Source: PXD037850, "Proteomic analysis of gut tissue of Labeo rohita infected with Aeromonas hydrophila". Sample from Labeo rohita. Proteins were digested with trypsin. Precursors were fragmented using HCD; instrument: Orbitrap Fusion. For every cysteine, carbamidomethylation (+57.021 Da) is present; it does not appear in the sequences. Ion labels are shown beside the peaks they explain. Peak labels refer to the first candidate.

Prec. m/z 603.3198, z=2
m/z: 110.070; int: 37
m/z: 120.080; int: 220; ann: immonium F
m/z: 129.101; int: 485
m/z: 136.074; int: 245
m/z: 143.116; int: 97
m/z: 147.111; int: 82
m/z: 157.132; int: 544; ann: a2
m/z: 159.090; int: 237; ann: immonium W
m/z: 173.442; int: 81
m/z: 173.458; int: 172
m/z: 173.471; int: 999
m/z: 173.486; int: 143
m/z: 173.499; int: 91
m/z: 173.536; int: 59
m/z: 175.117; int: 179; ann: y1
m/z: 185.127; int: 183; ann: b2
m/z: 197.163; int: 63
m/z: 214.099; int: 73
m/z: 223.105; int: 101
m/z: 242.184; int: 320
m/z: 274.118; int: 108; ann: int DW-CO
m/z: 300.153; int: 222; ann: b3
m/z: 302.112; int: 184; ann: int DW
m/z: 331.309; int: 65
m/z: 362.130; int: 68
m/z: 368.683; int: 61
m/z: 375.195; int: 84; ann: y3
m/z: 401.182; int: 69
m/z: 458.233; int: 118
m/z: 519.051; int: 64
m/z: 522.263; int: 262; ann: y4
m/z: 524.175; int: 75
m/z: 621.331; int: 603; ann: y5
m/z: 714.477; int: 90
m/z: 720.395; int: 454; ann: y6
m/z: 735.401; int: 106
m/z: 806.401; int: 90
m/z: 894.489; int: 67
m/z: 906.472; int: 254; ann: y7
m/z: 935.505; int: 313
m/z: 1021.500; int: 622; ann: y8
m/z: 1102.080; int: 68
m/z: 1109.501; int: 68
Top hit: AIDWVVFAER
Conf.: 0.99
PTMs: none
Formula: C57H84N14O15
Mass error: +0.8 ppm
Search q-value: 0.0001
Source protein: ATP synthase subunit mitochondrial-like protein (ROHU_020031, A0A498LBS5)
Position in protein: 45-54
Neutral mass: 1204.625 Da
Residues the ladder does not order: A1-I2, A8-E9